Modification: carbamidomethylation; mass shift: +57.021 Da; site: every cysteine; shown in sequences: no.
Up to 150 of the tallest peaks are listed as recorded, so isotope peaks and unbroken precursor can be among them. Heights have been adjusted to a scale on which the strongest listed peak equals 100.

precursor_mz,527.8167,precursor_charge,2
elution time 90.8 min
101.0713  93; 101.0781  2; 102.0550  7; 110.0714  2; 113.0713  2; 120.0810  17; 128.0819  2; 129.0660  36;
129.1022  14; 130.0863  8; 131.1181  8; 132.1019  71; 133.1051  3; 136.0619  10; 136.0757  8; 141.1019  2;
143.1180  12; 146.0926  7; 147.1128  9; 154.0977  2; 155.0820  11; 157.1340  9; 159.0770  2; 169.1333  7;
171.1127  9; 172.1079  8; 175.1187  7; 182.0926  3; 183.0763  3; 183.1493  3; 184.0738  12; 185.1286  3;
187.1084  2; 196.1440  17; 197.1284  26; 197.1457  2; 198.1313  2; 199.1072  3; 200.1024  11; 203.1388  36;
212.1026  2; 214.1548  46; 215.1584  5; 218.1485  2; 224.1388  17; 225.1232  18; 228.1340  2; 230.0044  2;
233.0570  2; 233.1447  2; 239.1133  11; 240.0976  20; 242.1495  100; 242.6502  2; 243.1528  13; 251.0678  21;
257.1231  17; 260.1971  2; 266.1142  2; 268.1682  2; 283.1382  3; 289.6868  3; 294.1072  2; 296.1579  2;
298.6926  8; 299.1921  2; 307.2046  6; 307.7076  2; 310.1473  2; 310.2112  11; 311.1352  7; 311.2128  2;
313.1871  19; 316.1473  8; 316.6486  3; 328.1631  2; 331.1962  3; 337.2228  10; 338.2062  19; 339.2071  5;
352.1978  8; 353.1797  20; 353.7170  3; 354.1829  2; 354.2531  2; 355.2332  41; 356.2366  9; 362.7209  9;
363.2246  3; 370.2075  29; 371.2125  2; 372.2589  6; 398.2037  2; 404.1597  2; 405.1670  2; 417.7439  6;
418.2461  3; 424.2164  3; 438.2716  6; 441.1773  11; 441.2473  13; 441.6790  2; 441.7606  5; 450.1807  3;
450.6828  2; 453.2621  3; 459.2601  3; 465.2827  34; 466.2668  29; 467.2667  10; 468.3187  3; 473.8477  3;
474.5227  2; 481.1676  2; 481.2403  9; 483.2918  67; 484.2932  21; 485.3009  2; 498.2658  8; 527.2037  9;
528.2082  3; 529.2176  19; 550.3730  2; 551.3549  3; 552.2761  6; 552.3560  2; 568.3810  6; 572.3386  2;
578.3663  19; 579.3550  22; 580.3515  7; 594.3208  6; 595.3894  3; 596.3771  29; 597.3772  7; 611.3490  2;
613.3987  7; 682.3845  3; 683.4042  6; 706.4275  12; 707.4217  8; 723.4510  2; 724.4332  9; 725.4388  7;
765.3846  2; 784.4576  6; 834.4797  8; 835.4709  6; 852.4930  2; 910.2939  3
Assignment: QIIQLQQAL, probability 0.99
Mods: none
Formula: C47H83N13O14
Mass error: +0.6 ppm
Backbone bonds with an ion: 7 of 8
Source protein: carbonic anhydrase (D9Q98_010108, A0A9D4TNJ7)
Protein positions: 303-311
Organism: Chlorella vulgaris
Neutral mass: 1053.619 Da
Cleavage: one end was not made by the enzyme
Residues the ladder does not order: Q1-I2
Assignments: 101.0713 a1 | 132.1019 y1 | 133.1051 y1 M+1 | 172.1079 internal QA-CO | 185.1286 y2-H2O | 200.1024 internal QA | 203.1388 y2 | 214.1548 a2 | 215.1584 a2 M+1 | 224.1388 b2-H2O | 225.1232 b2-NH3 | 242.1495 b2 | 243.1528 b2 M+1 | 257.1231 internal QQ | 313.1871 y3-H2O | 328.1631 internal QQA | 331.1962 y3 | 337.2228 b3-H2O | 338.2062 b3-NH3 | 339.2071 b3-NH3 M+1 | 355.2332 b3 | 356.2366 b3 M+1 | 370.2075 internal QLQ | 371.2125 internal QLQ M+1 | 441.2473 y4-H2O | 459.2601 y4 | 465.2827 b4-H2O | 466.2668 b4-NH3 | 467.2667 b4-NH3 M+1 | 468.3187 internal IIQL | 483.2918 b4 | 484.2932 b4 M+1 | 485.3009 b4 M+2 | 498.2658 internal QLQQ | 568.3810 a5 | 572.3386 y5 | 578.3663 b5-H2O | 579.3550 b5-NH3 | 596.3771 b5 | 597.3772 b5 M+1 | 706.4275 b6-H2O | 724.4332 b6 | 725.4388 b6 M+1 | 834.4797 b7-H2O | 835.4709 b7-NH3 | 852.4930 b7

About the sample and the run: Derived from Chlorella vulgaris. Sample details: material: whole cells; treatment: spark discharge; extract: pellet; time: directly processed. The peptides come from proteins digested with trypsin. Recorded with HCD fragmentation (instrument: Q Exactive).